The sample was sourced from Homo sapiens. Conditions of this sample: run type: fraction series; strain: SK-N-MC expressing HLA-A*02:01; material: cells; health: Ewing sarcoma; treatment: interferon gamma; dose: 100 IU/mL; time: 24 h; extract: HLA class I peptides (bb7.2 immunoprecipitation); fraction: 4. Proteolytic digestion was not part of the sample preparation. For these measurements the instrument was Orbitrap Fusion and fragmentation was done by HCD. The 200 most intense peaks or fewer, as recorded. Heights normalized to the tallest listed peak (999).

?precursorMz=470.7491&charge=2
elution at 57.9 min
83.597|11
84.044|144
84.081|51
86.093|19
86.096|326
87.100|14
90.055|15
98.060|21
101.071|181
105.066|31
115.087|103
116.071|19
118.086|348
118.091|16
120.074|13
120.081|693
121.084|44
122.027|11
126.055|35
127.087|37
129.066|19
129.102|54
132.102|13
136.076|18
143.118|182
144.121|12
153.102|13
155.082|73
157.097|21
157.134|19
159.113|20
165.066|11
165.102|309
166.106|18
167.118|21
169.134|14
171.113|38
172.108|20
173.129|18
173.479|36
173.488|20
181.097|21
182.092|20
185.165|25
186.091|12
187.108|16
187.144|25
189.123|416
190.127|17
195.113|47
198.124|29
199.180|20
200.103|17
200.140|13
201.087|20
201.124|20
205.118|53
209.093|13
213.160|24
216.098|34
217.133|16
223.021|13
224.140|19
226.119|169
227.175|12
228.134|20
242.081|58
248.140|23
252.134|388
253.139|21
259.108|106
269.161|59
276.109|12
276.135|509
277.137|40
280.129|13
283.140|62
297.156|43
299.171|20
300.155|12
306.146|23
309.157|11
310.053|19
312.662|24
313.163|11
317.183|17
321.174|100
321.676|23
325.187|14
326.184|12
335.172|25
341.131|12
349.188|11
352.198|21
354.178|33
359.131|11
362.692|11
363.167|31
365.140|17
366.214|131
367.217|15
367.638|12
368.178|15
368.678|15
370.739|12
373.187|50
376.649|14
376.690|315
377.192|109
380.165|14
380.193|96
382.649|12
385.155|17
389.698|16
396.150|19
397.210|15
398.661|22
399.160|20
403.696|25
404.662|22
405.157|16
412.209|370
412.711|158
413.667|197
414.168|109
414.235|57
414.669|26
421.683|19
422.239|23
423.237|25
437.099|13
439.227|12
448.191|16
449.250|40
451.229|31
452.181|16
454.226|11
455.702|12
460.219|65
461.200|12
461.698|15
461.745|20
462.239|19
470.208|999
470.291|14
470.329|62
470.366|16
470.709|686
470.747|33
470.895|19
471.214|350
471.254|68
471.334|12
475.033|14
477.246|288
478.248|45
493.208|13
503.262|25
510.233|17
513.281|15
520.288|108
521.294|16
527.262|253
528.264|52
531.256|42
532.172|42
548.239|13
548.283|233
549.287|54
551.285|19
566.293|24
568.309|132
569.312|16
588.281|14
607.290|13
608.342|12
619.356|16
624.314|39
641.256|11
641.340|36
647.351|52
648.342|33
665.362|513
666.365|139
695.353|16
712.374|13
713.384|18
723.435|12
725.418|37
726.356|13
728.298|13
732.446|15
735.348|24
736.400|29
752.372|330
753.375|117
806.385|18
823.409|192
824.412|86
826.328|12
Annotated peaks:
120.08 → immonium F
665.36 → y7
276.14 → b2
189.12 → y2
252.13 → PPG internal
118.09 → y1
752.37 → b7
477.25 → PPGPQ internal
527.26 → b5
548.28 → PPGPQA internal
823.41 → b8
101.07 → immonium Q
226.12 → QP internal
84.04 → immonium Q-NH3
666.37 → y7 iso1
568.31 → y6
753.38 → b7 iso1
259.11 → b2-NH3
380.19 → QPPG internal
824.41 → b8 iso1
155.08 → PG internal
283.14 → GPQ internal
414.24 → y4
549.29 → PPGPQA internal iso1
528.26 → b5 iso1
373.19 → b3
195.11 → PP internal
478.25 → PPGPQ internal iso1
121.08 → immonium F iso1
297.16 → PQA internal
277.14 → b2 iso1
624.31 → b6
171.11 → y2-H2O
127.09 → PG-CO internal
354.18 → GPQA internal
648.34 → y7-NH3
470.75 → p^2
451.23 → PGPQA internal
198.12 → QP-CO internal
735.35 → b7-NH3
248.14 → a2
167.12 → PP-CO internal
253.14 → PPG internal iso1
172.11 → QA-CO internal
461.75 → p-H2O^2
299.17 → y3-H2O
551.29 → y6-NH3
462.24 → p-NH3^2
806.39 → b8-NH3
190.13 → y2 iso1
200.10 → QA internal
317.18 → y3
510.23 → b5-NH3
569.31 → y6 iso1
397.21 → y4-NH3
607.29 → b6-NH3
300.16 → y3-NH3
454.23 → y5-NH3
349.19 → PPGP internal
Call: FQPPGPQAV [99%]
Modified residues: none; Formula: C44H65N11O12; Monoisotopic mass: 939.4814 Da; Error: +2.4 ppm; Intensity explained: 48%; Cleavages seen: 6 of 8; Protein: Probable bifunctional dTTP/UTP pyrophosphatase/methyltransferase protein (ASMTL, O95671); Location: 493-501